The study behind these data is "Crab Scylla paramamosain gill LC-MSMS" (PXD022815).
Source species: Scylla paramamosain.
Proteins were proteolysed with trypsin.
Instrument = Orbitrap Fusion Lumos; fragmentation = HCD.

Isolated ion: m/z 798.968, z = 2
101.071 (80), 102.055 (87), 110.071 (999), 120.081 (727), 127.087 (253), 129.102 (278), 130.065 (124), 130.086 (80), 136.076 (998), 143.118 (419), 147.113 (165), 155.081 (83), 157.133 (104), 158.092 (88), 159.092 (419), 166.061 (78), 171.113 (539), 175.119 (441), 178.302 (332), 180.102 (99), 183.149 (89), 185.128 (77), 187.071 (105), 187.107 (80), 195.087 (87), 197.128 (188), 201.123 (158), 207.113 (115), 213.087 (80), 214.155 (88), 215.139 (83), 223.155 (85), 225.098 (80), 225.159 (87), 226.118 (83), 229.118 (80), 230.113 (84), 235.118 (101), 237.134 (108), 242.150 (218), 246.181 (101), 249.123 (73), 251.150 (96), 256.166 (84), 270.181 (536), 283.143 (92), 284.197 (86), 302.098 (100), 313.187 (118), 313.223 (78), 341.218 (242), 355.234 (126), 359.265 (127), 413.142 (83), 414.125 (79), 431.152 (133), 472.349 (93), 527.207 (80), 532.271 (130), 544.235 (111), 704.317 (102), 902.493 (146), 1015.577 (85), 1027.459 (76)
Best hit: AVVALQLSGNGDILVK 0.99
Mods: none | Calculated monoisotopic mass: 1595.9247 Da | Share of listed intensity explained: 29% | Bonds covered: 9 of 15 | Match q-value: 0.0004
Peak assignments: 101.07 = Imm-Q, 129.10 = y1-H2O, 130.09 = y1-NH3, 143.12 = a2, 147.11 = y1, 171.11 = b2, 246.18 = y2, 270.18 = b3, 284.20 = internal-VAL, 313.19 = internal-ALQ, 313.22 = a4, 341.22 = b4, 355.23 = internal-LQL, 359.27 = y3, 472.35 = y4, 902.49 = y9, 1015.58 = y10